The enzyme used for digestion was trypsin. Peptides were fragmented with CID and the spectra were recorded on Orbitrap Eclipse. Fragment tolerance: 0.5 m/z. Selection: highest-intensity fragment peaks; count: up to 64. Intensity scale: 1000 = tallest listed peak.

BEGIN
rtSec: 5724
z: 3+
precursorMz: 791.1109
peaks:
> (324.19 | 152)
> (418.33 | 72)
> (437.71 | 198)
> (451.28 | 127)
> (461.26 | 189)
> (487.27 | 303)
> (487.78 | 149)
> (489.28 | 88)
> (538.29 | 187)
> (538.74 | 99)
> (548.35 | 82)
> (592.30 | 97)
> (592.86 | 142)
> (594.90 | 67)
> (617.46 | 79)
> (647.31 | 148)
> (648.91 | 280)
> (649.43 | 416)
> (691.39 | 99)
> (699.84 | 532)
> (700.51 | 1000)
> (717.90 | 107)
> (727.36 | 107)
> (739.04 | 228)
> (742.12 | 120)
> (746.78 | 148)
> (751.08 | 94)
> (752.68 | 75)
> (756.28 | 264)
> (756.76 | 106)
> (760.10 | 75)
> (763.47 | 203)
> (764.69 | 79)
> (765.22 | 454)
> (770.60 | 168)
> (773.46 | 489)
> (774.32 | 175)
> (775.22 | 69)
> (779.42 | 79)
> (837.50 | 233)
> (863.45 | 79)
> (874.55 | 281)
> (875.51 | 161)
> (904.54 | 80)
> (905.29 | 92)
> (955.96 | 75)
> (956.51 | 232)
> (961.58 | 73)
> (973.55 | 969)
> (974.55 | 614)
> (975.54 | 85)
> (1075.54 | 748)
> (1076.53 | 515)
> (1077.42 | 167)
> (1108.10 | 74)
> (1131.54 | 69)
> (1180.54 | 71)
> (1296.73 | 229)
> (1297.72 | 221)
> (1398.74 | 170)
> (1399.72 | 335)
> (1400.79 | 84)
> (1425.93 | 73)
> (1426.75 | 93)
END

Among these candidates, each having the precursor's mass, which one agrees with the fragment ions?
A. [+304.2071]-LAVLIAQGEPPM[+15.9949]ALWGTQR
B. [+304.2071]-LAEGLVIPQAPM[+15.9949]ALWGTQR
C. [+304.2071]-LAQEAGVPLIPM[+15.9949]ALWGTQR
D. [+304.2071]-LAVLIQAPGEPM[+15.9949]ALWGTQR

Result: C, [+304.2071]-LAQEAGVPLIPM[+15.9949]ALWGTQR. Ion types: b and y; matched: 10 for A, 9 for B, 16 for C and 10 for D.

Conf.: 99%
Ions assigned:
461.26 → y4
647.31 → y5
324.19 → y5^2
1075.54 → y9
538.29 → y9^2
594.90 → y10^2
1398.74 → y12
699.84 → y12^2
418.33 → b1
489.28 → b2
617.46 → b3
874.55 → b6
437.71 → b6^2
973.55 → b7
487.27 → b7^2
592.30 → b9^2
1296.73 → b10
648.91 → b10^2
863.45 → b14^2
955.96 → b15^2
961.58 → y8-NH3
875.51 → b6 M+1
974.55 → b7 M+1
1076.53 → y9 M+1
1297.72 → b10 M+1